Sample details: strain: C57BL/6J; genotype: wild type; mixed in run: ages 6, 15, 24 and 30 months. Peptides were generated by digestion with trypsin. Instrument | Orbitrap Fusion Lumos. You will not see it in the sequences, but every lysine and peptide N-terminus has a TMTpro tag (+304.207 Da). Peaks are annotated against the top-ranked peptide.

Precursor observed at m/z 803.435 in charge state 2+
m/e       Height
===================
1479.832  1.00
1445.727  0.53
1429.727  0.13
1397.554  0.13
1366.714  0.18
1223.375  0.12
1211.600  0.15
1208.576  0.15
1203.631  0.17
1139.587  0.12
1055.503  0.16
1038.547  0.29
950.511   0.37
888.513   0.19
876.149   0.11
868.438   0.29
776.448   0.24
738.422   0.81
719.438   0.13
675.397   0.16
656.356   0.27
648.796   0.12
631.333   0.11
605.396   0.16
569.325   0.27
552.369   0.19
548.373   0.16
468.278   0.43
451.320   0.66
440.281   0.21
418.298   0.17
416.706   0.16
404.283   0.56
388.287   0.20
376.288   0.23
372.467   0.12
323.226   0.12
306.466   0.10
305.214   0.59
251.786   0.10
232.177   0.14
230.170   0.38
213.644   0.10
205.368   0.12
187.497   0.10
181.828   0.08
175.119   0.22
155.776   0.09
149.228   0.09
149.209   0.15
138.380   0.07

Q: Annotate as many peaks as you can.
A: 451.320 is y1 | 552.369 is y2 | 950.511 is y6 | 468.278 is b1 | 569.325 is b2 | 656.356 is b3 | 868.438 is b5 | 440.281 is a1 | 305.214 is whole tag

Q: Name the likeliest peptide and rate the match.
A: YTSPDGETK
Confidence in the match: very strong, 99%

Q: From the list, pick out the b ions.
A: b1, b2, b3 and b5.

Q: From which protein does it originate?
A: Tenascin-N (Tnn, Q80Z71), residues 741 to 749.

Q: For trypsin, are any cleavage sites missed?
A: No.